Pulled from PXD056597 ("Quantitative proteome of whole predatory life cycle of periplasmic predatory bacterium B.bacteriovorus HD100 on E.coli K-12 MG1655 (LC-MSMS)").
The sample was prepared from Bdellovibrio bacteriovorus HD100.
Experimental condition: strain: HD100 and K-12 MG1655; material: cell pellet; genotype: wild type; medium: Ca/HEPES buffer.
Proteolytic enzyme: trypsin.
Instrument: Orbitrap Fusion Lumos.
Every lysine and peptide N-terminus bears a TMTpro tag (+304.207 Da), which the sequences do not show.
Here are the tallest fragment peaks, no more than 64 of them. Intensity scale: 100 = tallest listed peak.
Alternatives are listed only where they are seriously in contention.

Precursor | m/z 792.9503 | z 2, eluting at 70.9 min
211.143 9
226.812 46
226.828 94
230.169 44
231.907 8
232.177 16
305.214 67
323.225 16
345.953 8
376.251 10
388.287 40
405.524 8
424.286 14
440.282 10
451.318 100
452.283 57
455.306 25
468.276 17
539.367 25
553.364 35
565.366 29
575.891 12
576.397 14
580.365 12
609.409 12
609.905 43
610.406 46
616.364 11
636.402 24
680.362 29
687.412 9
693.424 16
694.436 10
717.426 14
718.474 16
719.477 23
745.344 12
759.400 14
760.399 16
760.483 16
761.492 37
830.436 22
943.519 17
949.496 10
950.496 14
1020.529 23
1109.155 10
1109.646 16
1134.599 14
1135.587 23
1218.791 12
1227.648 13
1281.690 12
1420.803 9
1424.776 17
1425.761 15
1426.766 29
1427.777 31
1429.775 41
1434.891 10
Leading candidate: FIAGYYDK
Probability: 98%
Chemical formula: C64[13C]14H115N11[15N]4O19
Theoretical neutral mass: 1583.8845 Da
Source protein: Methionine aminopeptidase (map, Q6MQ36)
Taxon: Bdellovibrio bacteriovorus
Neutral mass: 1583.886 Da
Ions assigned:
211.143 9 n/a
226.812 46 n/a
226.828 94 n/a
230.169 44 n/a
231.907 8 n/a
232.177 16 n/a
305.214 67 tag ion
323.225 16 n/a
345.953 8 n/a
376.251 10 n/a
388.287 40 n/a
405.524 8 n/a
424.286 14 a1
440.282 10 n/a
451.318 100 y1
452.283 57 b1
455.306 25 n/a
468.276 17 n/a
539.367 25 n/a
553.364 35 n/a
565.366 29 b2
575.891 12 n/a
576.397 14 n/a
580.365 12 n/a
609.409 12 n/a
609.905 43 n/a
610.406 46 n/a
616.364 11 n/a
636.402 24 b3
680.362 29 n/a
687.412 9 n/a
693.424 16 b4
694.436 10 n/a
717.426 14 n/a
718.474 16 n/a
719.477 23 n/a
745.344 12 n/a
759.400 14 n/a
760.399 16 n/a
760.483 16 n/a
761.492 37 n/a
830.436 22 n/a
943.519 17 n/a
949.496 10 y5
950.496 14 n/a
1020.529 23 y6
1109.155 10 n/a
1109.646 16 n/a
1134.599 14 n/a
1135.587 23 n/a
1218.791 12 n/a
1227.648 13 n/a
1281.690 12 n/a
1420.803 9 n/a
1424.776 17 n/a
1425.761 15 n/a
1426.766 29 n/a
1427.777 31 n/a
1429.775 41 n/a
1434.891 10 n/a
Likely co-fragmented peptide: YSGFALPADKPAVK [z=3] - y4 718.474, b4 759.400, b5 830.436, b6 943.519